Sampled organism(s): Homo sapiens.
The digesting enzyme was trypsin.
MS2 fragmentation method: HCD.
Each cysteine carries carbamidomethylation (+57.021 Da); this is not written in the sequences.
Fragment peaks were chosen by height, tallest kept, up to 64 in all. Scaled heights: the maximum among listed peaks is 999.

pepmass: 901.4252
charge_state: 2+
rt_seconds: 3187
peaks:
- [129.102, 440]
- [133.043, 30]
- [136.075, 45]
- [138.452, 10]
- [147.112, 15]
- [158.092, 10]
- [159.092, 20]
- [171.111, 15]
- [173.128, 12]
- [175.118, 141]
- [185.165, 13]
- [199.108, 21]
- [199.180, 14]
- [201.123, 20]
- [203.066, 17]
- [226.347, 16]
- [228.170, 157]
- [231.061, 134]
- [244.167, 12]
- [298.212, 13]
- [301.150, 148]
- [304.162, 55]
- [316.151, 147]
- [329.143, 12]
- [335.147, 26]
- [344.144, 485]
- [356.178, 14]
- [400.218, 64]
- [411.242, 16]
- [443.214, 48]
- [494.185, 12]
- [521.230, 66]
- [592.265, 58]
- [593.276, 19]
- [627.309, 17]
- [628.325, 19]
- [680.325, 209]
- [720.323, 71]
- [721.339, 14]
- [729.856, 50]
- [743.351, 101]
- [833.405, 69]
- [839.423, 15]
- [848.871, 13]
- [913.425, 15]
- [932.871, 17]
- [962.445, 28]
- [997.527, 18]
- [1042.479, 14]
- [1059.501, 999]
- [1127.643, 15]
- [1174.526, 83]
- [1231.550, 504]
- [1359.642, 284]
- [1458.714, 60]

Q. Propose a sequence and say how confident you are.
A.
#1 DDIVKGDPELQAWCR (prob. 99%)

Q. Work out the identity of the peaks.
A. 175.118 -> y1, 335.147 -> y2, 521.230 -> y3, 592.265 -> y4, 720.323 -> y5, 833.405 -> y6, 962.445 -> y7, 1059.501 -> y8, 1174.526 -> y9, 1231.550 -> y10, 1359.642 -> y11, 680.325 -> y11^2+, 1458.714 -> y12, 729.856 -> y12^2+, 231.061 -> b2, 344.144 -> b3, 443.214 -> b4, 628.325 -> b6, 743.351 -> b7, 158.092 -> y1-NH3, 1042.479 -> y8-NH3, 721.339 -> y12-NH3^2+, 203.066 -> a2, 316.151 -> a3, 228.170 -> int. VK, 301.150 -> int. KGD, 400.218 -> int. VKGD, 133.043 -> imm C(cam), 159.092 -> imm W

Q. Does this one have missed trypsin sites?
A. 1 skipped, after K5.